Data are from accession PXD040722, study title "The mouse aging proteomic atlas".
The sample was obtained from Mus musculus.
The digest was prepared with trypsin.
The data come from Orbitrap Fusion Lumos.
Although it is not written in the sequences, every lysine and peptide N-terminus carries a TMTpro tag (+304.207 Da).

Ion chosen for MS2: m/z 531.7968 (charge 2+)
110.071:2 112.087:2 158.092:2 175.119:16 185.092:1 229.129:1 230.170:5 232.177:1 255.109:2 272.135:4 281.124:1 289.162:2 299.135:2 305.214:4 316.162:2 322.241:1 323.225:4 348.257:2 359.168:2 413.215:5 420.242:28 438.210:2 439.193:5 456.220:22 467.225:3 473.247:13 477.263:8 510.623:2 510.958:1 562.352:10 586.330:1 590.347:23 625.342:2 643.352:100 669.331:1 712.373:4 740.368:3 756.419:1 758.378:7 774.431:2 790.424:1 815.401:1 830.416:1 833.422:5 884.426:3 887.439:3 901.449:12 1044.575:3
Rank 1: N[Deamidated]GIPSNR (very strong, 99%)
Molecular formula: C38[13C]7H76N12[15N]2O15; Precursor error: +0.0 ppm; Explained intensity: 75%; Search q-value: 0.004; Precursor neutral mass: 1061.579 Da
Annotation: 643.352 [y6], 420.242 [b1], 590.347 [b3], 456.220 [y4-NH3], 175.119 [y1], 473.247 [y4], 562.352 [a3], 477.263 [b2], 305.214 [intact tag], 272.135 [y2-NH3], 299.135 [int PSN], 158.092 [y1-NH3], 625.342 [y6-H2O], 289.162 [y2], 112.087 [Imm-R-NH3], 359.168 [y3-NH3], 774.431 [b5], 281.124 [int PSN-H2O], 185.092 [int PS], 586.330 [y5], 756.419 [b5-H2O]